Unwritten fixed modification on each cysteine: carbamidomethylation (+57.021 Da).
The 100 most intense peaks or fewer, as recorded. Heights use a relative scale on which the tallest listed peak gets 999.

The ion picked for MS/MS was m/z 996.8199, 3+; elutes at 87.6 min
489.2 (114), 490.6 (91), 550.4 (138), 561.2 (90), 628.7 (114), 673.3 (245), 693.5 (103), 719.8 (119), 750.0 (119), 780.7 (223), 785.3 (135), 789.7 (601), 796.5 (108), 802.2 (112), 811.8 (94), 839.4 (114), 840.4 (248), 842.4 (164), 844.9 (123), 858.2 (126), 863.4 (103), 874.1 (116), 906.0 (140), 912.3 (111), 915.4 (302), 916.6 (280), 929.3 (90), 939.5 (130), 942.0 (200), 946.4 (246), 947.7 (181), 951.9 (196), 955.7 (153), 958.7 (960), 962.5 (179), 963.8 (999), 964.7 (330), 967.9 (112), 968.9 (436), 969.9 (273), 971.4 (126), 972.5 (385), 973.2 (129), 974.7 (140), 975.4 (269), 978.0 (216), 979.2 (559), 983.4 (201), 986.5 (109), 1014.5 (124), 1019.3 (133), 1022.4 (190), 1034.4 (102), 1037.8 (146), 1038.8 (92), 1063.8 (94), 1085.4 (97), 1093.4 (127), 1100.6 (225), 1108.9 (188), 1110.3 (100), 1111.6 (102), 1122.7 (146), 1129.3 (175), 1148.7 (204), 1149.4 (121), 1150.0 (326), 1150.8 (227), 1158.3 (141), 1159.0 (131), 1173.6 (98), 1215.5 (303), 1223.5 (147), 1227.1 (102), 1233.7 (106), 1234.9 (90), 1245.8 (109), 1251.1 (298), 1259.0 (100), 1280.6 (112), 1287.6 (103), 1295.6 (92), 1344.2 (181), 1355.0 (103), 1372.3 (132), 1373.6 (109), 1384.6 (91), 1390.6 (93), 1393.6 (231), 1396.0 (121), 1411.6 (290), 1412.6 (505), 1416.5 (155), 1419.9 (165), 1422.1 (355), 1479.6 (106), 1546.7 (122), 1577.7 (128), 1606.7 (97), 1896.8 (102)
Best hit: LMNGDNTGPINIGNPGEFTMLELAENVK
How sure: probable
Modified residues: none; Formula: C128H206N34O44S2; Mass error: +0.3 ppm; Explained intensity: 19%; Cleavages seen: 9 of 27; Residues whose order the peaks leave open: L1-G4, D5-G8, P9-N14, P15-M20, L21-E22, E25-N26
Ions assigned: y_4 = 489.2; y_6 = 673.3; y_8 = 915.4; y_14 = 1577.7; y_14^2 = 789.7; y_20^2 = 1093.4; y_24^2 = 1287.6; b_14 = 1411.6; b_23^2 = 1215.5; b_26^2 = 1372.3; b_27^2 = 1422.1; b_12-17 = 1223.5; b_13-17 = 1280.6; b_27-18^2 = 1412.6; b_8-18 or y_7-17 = 785.3

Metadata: Digestion protease: trypsin. For these spectra the fragmentation method was CID. The fragment scans are low resolution (about ±0.5 m/z).